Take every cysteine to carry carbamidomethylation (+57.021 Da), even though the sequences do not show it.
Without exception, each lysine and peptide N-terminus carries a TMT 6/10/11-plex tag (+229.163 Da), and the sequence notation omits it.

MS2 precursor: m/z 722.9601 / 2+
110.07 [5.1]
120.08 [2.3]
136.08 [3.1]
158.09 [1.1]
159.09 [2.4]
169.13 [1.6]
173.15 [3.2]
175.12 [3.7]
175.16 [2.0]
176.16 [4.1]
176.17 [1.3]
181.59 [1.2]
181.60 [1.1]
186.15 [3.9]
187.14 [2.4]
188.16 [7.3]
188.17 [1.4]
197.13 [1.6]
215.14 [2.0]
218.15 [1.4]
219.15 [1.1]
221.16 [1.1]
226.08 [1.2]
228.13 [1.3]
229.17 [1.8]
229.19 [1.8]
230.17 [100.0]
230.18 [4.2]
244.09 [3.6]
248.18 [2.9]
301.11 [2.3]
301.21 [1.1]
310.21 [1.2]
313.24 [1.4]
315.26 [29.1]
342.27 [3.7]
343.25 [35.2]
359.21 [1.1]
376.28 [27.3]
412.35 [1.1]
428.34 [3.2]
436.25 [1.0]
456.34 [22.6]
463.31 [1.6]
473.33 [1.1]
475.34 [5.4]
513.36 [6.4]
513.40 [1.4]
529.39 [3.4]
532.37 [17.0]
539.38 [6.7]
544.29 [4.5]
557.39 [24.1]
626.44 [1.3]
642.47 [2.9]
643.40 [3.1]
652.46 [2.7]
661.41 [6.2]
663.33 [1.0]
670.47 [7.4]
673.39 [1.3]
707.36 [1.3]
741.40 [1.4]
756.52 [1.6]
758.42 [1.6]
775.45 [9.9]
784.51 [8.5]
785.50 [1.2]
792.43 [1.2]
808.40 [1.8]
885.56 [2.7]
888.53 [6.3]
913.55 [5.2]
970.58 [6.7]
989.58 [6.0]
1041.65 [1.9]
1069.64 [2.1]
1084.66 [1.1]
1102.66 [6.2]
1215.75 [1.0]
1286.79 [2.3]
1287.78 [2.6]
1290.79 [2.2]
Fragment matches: y1 (376.28), y2 (475.34), y3 (532.37), y4 (661.41), y5 (775.45), y6 (888.53), y7 (989.58), y8 (1102.66), b1 (343.25), b2 (456.34), b3 (557.39), b4 (670.47), b5 (784.51), b6 (913.55), b7 (970.58), b8 (1069.64), y4-18 (643.40), y5-17 (758.42), y8-18 (1084.66), b3-18 (539.38), b4-18 (652.46), a1 (315.26), a2 (428.34), a3 (529.39), a4 (642.47), a5 (756.52), a6 (885.56), a8 (1041.65), int(LT-28) (187.14), int(LT-18) (197.13), int(LT) (215.14), int(NE-18) (226.08), int(LN) (228.13), int(NE) (244.09), int(NEG) (301.11), tag ion (230.17)
Proposed peptide: ILTLNEGVK
ID confidence: 99%
Could also be: none
PTMs: only the fixed ones | Formula: C60[13C]8H119N13[15N]2O18 | Calculated mass: 1443.9067 Da | Mass error: -0.7 ppm | Bonds covered: 8 of 8 | Observed mass: 1443.906 Da | Order not fixed by the main ion series: none

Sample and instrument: Source species: Sus scrofa domesticus. Conditions of this sample: material: lung tissue; tmt mix: control and hydrogen sulfide inhalation lung samples; fraction: fraction 4. Proteolytic enzyme: trypsin. Fragment spectra were generated by HCD and measured on Orbitrap Fusion Lumos.